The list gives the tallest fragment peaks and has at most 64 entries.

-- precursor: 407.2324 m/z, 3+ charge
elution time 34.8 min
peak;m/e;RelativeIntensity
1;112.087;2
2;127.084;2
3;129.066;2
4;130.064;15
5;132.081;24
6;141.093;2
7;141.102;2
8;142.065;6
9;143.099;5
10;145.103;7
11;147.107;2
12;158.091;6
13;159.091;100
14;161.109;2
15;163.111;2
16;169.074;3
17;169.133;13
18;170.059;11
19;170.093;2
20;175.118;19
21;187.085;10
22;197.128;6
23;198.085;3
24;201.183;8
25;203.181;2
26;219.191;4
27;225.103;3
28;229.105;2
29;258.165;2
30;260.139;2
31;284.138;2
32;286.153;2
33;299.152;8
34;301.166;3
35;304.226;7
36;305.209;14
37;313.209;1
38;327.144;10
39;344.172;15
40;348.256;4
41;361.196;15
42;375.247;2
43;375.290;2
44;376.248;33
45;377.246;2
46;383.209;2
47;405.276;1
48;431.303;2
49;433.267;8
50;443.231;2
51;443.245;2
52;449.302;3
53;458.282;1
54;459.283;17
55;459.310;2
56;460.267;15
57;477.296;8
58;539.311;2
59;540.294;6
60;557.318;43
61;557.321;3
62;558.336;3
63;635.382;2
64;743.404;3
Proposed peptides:
1. (+304.21)-ATWPVWR	99%
Mods: an iTRAQ 8-plex tag on the N-terminus; Chemical formula: C52[13C]7H86N15[15N]O12; Theoretical neutral mass: 1218.6816 Da; Mass error: -5.1 ppm; Explained intensity: 65%; Bonds covered: 6 of 6
Peak identities: 112.087: R-NH3 immonium, 158.091: y1-NH3, 159.091: W immonium, 169.133: int PV-CO, 175.118: y1, 197.128: int PV, 284.138: int WP, 286.153: int VW, 305.209: tag ion, 344.172: y2-NH3, 348.256: a1, 361.196: y2, 376.248: b1, 383.209: int WPV, 443.245: y3-NH3, 449.302: a2, 459.283: b2-H2O, 460.267: y3, 477.296: b2, 539.311: y4-H2O, 540.294: y4-NH3, 557.318: y4, 635.382: a3, 743.404: y5

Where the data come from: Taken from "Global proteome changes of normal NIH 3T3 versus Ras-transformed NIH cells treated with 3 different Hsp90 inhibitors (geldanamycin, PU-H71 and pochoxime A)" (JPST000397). The analysed material came from Mus musculus. Cell pellets after 24 h inhibitor or DMSO treatment; tryptic digestion, iTRAQ 8-plex labelling, peptide fractionation, LC-MS/MS on TripleTOF 5600, quantification with ProteinPilot. Recorded for this sample: material: cultured fibroblast cells; time: 24 h treatment; medium: DMEM with 10% fetal bovine serum; mixed in run: normal NIH-3T3 and Ras-transformed NIH-3T3 cells treated with vehicle (DMSO), geldanamycin, PU-H71 or pochoxime A. Digestion enzyme: trypsin. Instrument | TripleTOF 5600.